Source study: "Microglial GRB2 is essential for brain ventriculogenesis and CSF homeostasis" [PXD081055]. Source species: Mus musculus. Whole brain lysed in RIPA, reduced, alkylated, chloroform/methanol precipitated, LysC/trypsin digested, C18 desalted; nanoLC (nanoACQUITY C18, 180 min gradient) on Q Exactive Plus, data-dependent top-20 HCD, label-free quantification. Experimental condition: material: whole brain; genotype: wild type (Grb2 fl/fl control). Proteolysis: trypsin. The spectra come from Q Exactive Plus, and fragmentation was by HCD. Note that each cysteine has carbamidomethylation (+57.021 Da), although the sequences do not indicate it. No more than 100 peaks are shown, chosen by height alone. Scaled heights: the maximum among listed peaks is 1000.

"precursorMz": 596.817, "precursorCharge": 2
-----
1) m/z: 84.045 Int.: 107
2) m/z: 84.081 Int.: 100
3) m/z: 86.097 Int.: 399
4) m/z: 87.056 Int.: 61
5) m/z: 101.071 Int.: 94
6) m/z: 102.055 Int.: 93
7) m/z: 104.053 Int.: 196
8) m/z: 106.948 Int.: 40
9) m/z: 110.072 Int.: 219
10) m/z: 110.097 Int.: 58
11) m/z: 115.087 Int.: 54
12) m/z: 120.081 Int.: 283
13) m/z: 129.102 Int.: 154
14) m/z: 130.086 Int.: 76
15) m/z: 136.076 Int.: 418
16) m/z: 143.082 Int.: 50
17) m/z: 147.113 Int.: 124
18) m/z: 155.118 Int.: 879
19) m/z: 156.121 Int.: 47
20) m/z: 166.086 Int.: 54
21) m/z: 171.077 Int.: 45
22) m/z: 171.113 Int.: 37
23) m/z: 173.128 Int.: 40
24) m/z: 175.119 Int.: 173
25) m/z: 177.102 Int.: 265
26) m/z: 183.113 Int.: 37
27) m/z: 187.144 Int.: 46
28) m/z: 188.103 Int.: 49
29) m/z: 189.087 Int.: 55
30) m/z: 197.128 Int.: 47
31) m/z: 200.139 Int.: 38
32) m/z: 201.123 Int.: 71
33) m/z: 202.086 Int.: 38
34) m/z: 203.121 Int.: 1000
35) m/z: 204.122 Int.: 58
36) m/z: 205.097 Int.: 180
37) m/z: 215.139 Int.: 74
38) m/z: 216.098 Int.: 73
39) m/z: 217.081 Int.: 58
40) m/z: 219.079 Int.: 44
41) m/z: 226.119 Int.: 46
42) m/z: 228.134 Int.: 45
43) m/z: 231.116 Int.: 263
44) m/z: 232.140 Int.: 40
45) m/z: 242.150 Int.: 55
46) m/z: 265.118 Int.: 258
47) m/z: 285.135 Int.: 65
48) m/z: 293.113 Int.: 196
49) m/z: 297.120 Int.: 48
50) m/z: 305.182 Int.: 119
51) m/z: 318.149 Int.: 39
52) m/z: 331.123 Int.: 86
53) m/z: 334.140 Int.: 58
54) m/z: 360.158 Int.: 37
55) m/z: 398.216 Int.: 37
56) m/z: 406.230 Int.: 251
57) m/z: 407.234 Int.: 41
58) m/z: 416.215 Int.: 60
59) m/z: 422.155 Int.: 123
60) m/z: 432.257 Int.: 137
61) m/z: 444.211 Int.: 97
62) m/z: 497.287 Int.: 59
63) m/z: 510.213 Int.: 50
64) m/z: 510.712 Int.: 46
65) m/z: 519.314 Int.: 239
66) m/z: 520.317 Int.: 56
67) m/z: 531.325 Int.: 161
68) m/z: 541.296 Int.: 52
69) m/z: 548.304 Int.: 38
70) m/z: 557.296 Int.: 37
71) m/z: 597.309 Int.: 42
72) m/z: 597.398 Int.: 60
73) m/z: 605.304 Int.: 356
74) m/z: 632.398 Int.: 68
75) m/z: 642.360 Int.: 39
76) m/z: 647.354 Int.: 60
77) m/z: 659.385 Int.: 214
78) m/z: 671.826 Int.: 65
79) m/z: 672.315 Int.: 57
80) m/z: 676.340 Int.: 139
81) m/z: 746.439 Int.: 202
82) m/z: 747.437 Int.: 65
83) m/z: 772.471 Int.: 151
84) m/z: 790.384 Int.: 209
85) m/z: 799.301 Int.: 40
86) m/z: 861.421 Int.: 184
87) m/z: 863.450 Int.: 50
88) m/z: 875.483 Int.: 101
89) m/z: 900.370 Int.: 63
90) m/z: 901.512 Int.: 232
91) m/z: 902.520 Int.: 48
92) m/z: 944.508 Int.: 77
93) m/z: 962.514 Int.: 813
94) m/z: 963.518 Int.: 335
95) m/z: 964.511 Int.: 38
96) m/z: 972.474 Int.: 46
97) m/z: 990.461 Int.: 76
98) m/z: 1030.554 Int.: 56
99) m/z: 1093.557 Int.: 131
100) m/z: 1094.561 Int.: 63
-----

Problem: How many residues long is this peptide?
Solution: It has 11 residues.

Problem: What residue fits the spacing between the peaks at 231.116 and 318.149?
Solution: Between the peaks lies a gap of 87.033, matching serine (S), for which the residue mass is 87.032.

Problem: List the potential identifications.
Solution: VMSENILTGTK, 0.99

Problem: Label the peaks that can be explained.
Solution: 84.045 -> imm. E-H2O | 84.081 -> imm. K-NH3 | 86.097 -> imm. L/I | 87.056 -> imm. N | 102.055 -> imm. E | 104.053 -> imm. M | 129.102 -> y1-H2O | 130.086 -> y1-NH3 | 147.113 -> y1 | 203.121 -> a2 | 204.122 -> a2 iso1 | 231.116 -> b2 | 305.182 -> y3 | 318.149 -> b3 | 331.123 -> int(SEN) | 406.230 -> y4 | 407.234 -> y4 iso1 | 444.211 -> int(SENI) | 519.314 -> y5 | 520.317 -> y5 iso1 | 632.398 -> y6 | 746.439 -> y7 | 747.437 -> y7 iso1 | 875.483 -> y8 | 944.508 -> y9-H2O | 962.514 -> y9 | 963.518 -> y9 iso1 | 1093.557 -> y10 | 1094.561 -> y10 iso1

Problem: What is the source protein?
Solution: Cytosolic acyl coenzyme A thioester hydrolase (Acot7, Q91V12), residues 143 to 153.